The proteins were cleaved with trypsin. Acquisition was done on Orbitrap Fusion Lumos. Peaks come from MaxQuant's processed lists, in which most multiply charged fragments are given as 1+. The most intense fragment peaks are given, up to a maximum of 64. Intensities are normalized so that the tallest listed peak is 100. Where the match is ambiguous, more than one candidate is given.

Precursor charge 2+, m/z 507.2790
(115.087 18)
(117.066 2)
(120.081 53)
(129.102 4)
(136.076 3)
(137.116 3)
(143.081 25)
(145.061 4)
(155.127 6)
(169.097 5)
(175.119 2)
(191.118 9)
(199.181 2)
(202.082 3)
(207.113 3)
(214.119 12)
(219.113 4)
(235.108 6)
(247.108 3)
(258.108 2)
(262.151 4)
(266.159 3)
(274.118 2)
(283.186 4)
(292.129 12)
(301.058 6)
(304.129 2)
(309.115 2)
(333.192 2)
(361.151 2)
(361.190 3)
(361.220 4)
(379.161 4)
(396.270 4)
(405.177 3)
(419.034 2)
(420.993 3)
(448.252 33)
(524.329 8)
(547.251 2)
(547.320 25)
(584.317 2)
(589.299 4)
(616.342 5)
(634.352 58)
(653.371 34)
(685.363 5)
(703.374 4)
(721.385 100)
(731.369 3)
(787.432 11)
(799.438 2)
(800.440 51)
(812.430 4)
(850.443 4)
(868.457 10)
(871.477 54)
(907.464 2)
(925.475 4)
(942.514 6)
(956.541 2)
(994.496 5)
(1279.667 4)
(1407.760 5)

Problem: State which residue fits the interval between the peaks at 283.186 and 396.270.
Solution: The gap is 113.084, which matches leucine or isoleucine (L/I), residue mass 113.084.

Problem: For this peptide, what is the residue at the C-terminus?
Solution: K, that is, lysine.

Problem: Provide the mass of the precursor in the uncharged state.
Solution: First m/z − 1.00728, then × 2: 1012.543 Da.

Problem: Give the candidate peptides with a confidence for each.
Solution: AAAFEQLQK[Label:13C(6)15N(2)]
Probability: 99%

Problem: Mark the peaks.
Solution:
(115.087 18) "a_2"
(117.066 2) "?"
(120.081 53) "immonium F"
(129.102 4) "?"
(136.076 3) "?"
(137.116 3) "y_1-H2O"
(143.081 25) "b_2"
(145.061 4) "?"
(155.127 6) "y_1"
(169.097 5) "?"
(175.119 2) "?"
(191.118 9) "int. AF-CO"
(199.181 2) "?"
(202.082 3) "?"
(207.113 3) "?"
(214.119 12) "b_3"
(219.113 4) "int. AF"
(235.108 6) "?"
(247.108 3) "?"
(258.108 2) "int. EQ"
(262.151 4) "?"
(266.159 3) "y_2-NH3"
(274.118 2) "?"
(283.186 4) "y_2"
(292.129 12) "?"
(301.058 6) "?"
(304.129 2) "?"
(309.115 2) "?"
(333.192 2) "a_4"
(361.151 2) "?"
(361.190 3) "b_4"
(361.220 4) "?"
(379.161 4) "?"
(396.270 4) "y_3"
(405.177 3) "int. FEQ"
(419.034 2) "?"
(420.993 3) "?"
(448.252 33) "?"
(524.329 8) "y_4"
(547.251 2) "?"
(547.320 25) "?"
(584.317 2) "?"
(589.299 4) "?"
(616.342 5) "?"
(634.352 58) "?"
(653.371 34) "y_5"
(685.363 5) "?"
(703.374 4) "a_7"
(721.385 100) "?"
(731.369 3) "b_7"
(787.432 11) "?"
(799.438 2) "?"
(800.440 51) "y_6"
(812.430 4) "?"
(850.443 4) "?"
(868.457 10) "?"
(871.477 54) "y_7"
(907.464 2) "?"
(925.475 4) "?"
(942.514 6) "y_8"
(956.541 2) "?"
(994.496 5) "?"
(1279.667 4) "?"
(1407.760 5) "?"

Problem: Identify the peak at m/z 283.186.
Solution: The annotation at m/z 283.186 is y_2, which stands for the last 2 residues (QK), charge 1+.

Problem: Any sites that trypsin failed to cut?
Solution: No missed cleavages.

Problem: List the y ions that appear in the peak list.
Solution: y1, y2, y3, y4, y5, y6, y7 and y8.

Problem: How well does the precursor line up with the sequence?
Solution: The error is +0.2 ppm, given a calculated m/z of 507.2789.